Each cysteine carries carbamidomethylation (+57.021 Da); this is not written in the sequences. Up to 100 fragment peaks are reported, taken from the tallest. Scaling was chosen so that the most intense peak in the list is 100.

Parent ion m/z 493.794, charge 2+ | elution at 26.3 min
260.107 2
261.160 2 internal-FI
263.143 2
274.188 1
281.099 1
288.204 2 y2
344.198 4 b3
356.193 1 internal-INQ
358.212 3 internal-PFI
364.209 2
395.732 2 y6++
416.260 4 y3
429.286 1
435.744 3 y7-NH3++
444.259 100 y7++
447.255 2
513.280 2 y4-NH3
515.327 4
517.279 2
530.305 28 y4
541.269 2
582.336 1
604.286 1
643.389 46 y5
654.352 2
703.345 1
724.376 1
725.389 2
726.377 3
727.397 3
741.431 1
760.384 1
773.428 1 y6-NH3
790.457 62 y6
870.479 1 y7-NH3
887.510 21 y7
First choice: VPFINQLR, probability 0.99
Modifications: none; Elemental formula: C46H75N13O11; Calculated monoisotopic mass: 985.5709 Da; Matched intensity: 89%; Backbone bonds with an ion: 6 of 7; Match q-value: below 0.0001; Measured neutral mass: 985.573 Da; Stretches of unproven order: L7-R8

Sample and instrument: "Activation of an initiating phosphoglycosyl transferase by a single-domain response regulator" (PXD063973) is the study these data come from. The sample analysed here came from Myxococcus xanthus DK 1622. Digested with trypsin. Fragmentation by HCD; spectra measured on Orbitrap Exploris 480.